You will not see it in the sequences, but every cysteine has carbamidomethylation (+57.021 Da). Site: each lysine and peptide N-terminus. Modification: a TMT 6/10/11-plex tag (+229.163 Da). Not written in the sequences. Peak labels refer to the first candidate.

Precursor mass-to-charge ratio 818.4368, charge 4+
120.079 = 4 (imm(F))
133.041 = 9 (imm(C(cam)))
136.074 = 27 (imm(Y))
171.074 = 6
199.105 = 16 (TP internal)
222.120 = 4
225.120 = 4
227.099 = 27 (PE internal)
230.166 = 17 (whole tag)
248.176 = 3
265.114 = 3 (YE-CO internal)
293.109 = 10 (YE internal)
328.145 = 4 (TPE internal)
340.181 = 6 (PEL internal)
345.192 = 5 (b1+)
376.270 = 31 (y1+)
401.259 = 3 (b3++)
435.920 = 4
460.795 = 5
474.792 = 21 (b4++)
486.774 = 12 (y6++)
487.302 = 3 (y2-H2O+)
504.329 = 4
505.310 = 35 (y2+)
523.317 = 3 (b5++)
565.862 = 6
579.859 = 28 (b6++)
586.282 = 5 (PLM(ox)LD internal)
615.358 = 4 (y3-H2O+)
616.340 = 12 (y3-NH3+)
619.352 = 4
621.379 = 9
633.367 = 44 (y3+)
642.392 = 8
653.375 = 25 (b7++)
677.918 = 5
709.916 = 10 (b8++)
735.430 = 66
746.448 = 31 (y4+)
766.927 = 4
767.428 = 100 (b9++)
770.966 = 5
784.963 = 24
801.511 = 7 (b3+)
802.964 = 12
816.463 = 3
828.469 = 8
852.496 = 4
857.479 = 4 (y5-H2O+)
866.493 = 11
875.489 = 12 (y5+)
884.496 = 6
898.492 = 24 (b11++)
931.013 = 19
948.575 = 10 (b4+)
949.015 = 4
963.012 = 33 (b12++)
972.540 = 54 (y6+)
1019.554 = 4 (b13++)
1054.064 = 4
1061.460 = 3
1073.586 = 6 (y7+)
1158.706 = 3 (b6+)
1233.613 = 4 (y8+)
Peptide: DVKFPLM(ox)LDVYELCTPELQEK [99%]
Modified residues: oxidation on M7 | Calculated monoisotopic mass: 3269.7536 Da | Mass error: -10.8 ppm | Cleavages seen: 18 of 20 | Source protein: Ubiquitin carboxyl-terminal hydrolase 14 (Usp14, Q9JMA1) | Position in protein: 346-366 | Measured neutral mass: 3269.718 Da | Order taken from the database: V2-K3, V10-Y11

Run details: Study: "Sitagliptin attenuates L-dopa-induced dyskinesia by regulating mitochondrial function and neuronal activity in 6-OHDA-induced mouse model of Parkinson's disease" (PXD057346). Species sampled: Mus musculus. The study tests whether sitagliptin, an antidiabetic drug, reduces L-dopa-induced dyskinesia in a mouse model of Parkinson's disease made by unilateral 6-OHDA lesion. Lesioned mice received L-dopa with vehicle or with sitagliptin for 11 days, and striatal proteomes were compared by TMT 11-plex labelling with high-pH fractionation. Sample conditions: run type: fraction series; material: striatum; mixed conditions: vehicle + L-dopa and sitagliptin + L-dopa; fraction: fraction 07. Digestion was done with trypsin. The spectra come from Orbitrap Exploris 240, and fragmentation was by HCD.